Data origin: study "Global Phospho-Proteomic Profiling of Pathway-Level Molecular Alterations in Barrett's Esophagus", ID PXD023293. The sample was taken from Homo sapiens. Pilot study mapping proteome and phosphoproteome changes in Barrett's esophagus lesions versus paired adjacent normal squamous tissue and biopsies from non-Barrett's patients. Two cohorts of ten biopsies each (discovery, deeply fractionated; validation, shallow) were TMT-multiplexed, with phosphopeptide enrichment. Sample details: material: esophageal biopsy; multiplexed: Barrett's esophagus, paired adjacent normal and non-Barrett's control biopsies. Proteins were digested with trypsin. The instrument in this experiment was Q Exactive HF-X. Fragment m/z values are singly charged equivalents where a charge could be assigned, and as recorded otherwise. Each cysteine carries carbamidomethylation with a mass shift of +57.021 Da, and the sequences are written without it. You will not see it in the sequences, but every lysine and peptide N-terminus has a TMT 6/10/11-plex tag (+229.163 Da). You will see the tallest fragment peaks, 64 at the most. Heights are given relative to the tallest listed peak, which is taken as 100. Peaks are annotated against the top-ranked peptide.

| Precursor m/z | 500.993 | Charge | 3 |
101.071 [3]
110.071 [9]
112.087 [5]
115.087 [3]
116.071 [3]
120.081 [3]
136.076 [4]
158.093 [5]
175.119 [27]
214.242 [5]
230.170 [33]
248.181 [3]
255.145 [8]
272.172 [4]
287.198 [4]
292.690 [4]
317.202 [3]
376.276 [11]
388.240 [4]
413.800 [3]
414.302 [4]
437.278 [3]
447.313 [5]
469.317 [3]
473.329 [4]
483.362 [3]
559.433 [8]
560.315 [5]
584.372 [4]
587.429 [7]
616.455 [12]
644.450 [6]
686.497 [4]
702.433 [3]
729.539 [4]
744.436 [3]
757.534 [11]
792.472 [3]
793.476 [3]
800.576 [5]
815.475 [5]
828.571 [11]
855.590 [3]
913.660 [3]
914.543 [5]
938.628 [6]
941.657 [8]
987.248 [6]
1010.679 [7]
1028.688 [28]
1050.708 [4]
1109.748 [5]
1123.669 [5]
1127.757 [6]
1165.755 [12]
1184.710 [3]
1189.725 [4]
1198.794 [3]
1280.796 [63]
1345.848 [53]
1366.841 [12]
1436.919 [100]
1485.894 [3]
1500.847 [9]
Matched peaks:
101.071	Q immonium
112.087	R-NH3 immonium
158.093	y1-NH3
175.119	y1
230.170	intact tag
559.433	a1
560.315	y5
587.429	b1
686.497	b2
729.539	a3
744.436	y7
757.534	b3
800.576	a4
815.475	y8
828.571	b4
913.660	a5
914.543	y9
941.657	b5
1010.679	b6-H2O
1028.688	b6
1109.748	b7-H2O
1127.757	b7
1198.794	b8
Top hit: KVAAISVAQR (prob. 99%)
Modifications: only the fixed ones
Formula: C61[13C]8H123N17[15N]2O17
Intensity explained: 33%
Cleavages seen: 9 of 9
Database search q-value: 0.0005
Protein match: Probable ATP-dependent RNA helicase DHX40 (DHX40, Q8IX18)
Location: 108-117
Organism: Homo sapiens
Order not fixed by the main ion series: none